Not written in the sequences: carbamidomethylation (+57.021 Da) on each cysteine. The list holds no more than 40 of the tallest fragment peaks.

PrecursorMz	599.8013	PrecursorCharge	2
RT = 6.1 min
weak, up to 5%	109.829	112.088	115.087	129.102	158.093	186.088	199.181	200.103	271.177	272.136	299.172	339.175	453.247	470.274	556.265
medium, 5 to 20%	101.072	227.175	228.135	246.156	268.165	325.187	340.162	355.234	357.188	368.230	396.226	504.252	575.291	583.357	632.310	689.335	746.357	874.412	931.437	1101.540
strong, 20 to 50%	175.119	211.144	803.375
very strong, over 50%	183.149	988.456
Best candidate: PLGGAGGGGAGGGASR
How sure: almost certain
Next best: n/a
Bonds covered: 11 of 15 | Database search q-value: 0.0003 | Protein: Cilia- and flagella-associated protein 43 (CHLRE_16g691440v5, A0A2K3CWA0)
Ion assignments: immonium R-NH3 at 112.088, y1-NH3 at 158.093, y1 at 175.119, a2 at 183.149, int(GGA) at 186.088, b2 at 211.144, int(LGG) at 228.135, b3 at 268.165, int(LGGA) at 299.172, b4 at 325.187, a5 at 368.230, b5 at 396.226, b6 at 453.247, y6 at 504.252, y7 at 575.291, y8 at 632.310, y9 at 689.335, y10 at 746.357, y11 at 803.375, y12 at 874.412, y13 at 931.437, y14 at 988.456, y15 at 1101.540

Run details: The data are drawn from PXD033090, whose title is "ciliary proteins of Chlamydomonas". The sample derives from Chlamydomonas reinhardtii. The sample: strain: 21gr (CC-1690, mt+); genotype: wild type; material: cilia. Protein digestion was performed with trypsin. Measured on Q Exactive HF (HCD).